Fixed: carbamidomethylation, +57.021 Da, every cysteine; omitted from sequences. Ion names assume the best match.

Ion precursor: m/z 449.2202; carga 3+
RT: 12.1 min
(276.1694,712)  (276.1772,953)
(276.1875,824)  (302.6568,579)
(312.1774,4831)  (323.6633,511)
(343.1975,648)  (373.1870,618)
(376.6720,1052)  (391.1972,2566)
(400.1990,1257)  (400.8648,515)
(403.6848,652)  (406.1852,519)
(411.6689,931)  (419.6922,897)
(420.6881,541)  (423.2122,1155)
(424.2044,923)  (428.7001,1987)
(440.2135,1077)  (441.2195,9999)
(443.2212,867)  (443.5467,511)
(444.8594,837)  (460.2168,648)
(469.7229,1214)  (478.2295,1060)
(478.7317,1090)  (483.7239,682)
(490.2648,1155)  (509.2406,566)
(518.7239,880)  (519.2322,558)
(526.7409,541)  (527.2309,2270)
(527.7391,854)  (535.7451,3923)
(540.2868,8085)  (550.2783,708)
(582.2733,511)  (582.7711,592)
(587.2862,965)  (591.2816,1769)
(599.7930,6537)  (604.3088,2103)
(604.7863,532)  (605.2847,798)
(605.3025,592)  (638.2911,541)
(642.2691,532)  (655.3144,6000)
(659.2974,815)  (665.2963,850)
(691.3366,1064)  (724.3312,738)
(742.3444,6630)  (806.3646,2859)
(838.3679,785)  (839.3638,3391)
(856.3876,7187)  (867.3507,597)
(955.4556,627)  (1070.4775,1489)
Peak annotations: y10^3+ at 400.1990, y7^2+ at 403.6848, parent-H2O^3+ at 443.2212, parent-NH3^3+ at 443.5467, b4 at 540.2868, y10-NH3^2+ at 591.2816, y10^2+ at 599.7930, b5-NH3 at 638.2911, b5 at 655.3144, y6 at 691.3366, y7 at 806.3646
Call: FYKTDCSIPSK (0.40); FYKTDSCIPSK (0.15); another sequence or form (0.45)
The order of two neighbouring residues is in doubt.
Measured neutral mass: 1344.639 Da

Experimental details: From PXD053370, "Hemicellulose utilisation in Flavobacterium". The sample was taken from Flavobacterium sp. F52. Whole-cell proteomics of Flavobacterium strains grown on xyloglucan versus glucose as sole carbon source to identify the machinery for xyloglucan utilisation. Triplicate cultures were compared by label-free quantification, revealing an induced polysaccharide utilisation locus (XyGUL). The sample: strain: DSM2064 (UW101); material: whole cells; medium: minimal A medium with xyloglucan. The peptides come from proteins digested with trypsin. Instrument used: Orbitrap Fusion.